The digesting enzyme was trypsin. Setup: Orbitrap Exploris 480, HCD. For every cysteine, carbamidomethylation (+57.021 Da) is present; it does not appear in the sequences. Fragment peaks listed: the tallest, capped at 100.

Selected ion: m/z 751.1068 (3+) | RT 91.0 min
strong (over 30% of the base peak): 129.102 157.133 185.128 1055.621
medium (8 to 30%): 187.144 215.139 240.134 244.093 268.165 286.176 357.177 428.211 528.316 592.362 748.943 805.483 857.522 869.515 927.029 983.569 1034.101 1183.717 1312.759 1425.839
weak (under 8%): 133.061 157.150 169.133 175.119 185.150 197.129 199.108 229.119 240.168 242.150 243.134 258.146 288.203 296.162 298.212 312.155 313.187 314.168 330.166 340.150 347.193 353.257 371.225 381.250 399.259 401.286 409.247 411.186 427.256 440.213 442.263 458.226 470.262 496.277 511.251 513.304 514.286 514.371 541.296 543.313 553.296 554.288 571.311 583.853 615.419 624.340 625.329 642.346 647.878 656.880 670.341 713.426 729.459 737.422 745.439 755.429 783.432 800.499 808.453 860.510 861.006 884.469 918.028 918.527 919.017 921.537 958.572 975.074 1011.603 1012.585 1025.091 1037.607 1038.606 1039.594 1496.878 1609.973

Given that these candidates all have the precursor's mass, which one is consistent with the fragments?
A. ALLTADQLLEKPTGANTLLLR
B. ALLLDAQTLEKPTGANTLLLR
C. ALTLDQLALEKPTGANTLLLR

C, peptide ALTLDQLALEKPTGANTLLLR. b and y ions matched: 22 for A, 20 for B and 31 for C.

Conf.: 0.99
Peak annotations: {"y10": 1055.621, "a2": 157.133, "b2": 185.128, "y17^2+": 927.029, "internal LT-CO": 187.144, "b3": 286.176, "y11": 1183.717, "y19^2+": 1034.101, "internal EK-H2O": 240.134, "b3-H2O": 268.165, "y14^2+": 748.943, "y12": 1312.759, "internal LT": 215.139, "internal LDQ": 357.177, "y11^2+": 592.362, "internal DQ": 244.093, "y18^2+": 983.569, "y10^2+": 528.316, "y13": 1425.839, "internal DQLA": 428.211, "y8": 857.522, "y16^2+": 869.515, "y15^2+": 805.483, "y14": 1496.878, "internal TLD": 330.166, "y9": 958.572, "y13^2+": 713.426, "y1": 175.119, "b6-H2O": 624.340, "y16-NH3^2+": 861.006, "b6": 642.346, "b4-H2O": 381.250, "y6": 729.459, "b5-H2O": 496.277, "internal TLDQ": 458.226, "internal LT-H2O": 197.129, "internal EK": 258.146, "internal QL": 242.150, "y17-H2O^2+ M+1": 918.527, "y12^2+": 656.880, "b7-H2O": 737.422, "y11-NH3^2+": 583.853, "internal QLA": 313.187, "y3": 401.286, "y12-H2O^2+": 647.878, "y16-H2O^2+": 860.510, "internal LE": 243.134, "b7": 755.429, "y5": 615.419, "y10-H2O": 1037.607, "b4": 399.259, "b8-H2O": 808.453, "y19-H2O^2+": 1025.091, "internal LAL": 298.212, "b5": 514.286, "internal TLD-H2O": 312.155, "y2": 288.203, "internal LALE": 427.256, "y4": 514.371, "internal LDQL": 470.262, "internal ALEK": 442.263, "y17-H2O^2+": 918.028, "y7": 800.499, "internal LD": 229.119, "b9-H2O": 921.537, "y15": 1609.973, "internal PT": 199.108}